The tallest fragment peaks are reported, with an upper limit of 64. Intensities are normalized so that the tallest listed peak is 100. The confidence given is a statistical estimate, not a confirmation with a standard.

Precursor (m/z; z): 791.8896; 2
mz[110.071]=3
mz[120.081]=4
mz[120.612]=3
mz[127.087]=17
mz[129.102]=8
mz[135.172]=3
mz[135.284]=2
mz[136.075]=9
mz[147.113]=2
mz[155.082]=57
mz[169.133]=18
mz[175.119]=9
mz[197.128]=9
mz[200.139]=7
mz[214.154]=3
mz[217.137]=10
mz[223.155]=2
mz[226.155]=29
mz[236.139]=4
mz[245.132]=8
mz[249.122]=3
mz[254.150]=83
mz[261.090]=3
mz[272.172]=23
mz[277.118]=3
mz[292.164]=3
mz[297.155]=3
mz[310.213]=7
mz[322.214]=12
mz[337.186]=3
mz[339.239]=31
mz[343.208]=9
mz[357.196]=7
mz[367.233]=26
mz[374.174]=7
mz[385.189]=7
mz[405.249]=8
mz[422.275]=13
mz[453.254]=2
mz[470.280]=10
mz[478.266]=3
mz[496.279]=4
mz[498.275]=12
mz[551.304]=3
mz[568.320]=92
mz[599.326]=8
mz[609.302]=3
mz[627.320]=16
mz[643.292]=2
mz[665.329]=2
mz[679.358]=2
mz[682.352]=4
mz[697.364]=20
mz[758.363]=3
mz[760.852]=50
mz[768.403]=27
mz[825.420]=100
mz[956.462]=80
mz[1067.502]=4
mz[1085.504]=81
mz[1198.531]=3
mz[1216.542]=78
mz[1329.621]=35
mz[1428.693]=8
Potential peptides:
1. GPVLMEMGAEPQAPR	very high
PTMs: none | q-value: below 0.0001 | Taxon: Paracoccus denitrificans | Observed mass: 1581.765 Da
Explained peaks: 127.087 is a2; 155.082 is b2; 169.133 is internal PV-CO; 175.119 is y1; 197.128 is internal PV; 217.137 is internal LM-CO; 226.155 is a3; 236.139 is b3-H2O; 245.132 is internal LM; 254.150 is b3; 261.090 is internal ME; 272.172 is y2; 297.155 is internal PQA; 310.213 is internal PVL; 339.239 is a4; 343.208 is y3; 367.233 is b4; 374.174 is internal LME; 453.254 is y4-H2O; 470.280 is a5; 498.275 is b5; 568.320 is y5; 609.302 is b6-H2O; 627.320 is b6; 679.358 is y6-H2O; 697.364 is y6; 758.363 is b7; 768.403 is y7; 825.420 is y8; 956.462 is y9; 1067.502 is y10-H2O; 1085.504 is y10; 1198.531 is y11-H2O; 1216.542 is y11; 1329.621 is y12; 1428.693 is y13

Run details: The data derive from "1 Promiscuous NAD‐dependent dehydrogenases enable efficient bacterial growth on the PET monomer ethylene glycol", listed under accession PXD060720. Sample: Paracoccus denitrificans SD1. Sample details: material: cells. Enzymatic digestion was performed using trypsin. Fragmentation by HCD; spectra measured on Orbitrap Exploris 480.